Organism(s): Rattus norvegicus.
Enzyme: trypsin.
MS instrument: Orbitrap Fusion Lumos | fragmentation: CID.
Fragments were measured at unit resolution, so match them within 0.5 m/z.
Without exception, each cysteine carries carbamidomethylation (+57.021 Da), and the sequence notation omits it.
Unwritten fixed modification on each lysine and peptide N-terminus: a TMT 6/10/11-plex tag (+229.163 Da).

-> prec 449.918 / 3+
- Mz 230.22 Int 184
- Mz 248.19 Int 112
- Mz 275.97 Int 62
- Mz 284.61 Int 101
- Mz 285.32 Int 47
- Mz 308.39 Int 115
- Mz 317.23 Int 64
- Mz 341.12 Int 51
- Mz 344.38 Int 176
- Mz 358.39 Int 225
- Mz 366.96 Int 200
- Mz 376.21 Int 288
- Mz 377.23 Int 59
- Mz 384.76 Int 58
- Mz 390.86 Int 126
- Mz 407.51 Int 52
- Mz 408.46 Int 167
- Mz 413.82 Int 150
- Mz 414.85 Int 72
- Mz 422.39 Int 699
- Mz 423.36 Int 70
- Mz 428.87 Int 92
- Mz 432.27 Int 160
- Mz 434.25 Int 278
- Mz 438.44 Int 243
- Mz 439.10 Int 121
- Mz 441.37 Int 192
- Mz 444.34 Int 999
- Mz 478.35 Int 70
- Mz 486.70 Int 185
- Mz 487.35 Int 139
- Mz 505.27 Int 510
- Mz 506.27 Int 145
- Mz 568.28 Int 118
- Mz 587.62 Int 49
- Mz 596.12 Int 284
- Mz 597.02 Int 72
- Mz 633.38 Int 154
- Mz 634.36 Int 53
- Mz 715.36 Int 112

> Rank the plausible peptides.
HSNFQEK (confidence 0.99)

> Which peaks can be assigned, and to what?
b3++ = 284.61, y3++ = 317.23, b4++ = 358.39, y1+ = 376.21, y1+ isotope = 377.23, y4++ = 390.86, b5++ = 422.39, b6++ = 486.70, y2+ = 505.27, y2+ isotope = 506.27, b3+ = 568.28, y3+ = 633.38, y3+ isotope = 634.36, b4+ = 715.36

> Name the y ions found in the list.
y1, y2, y3 and y4.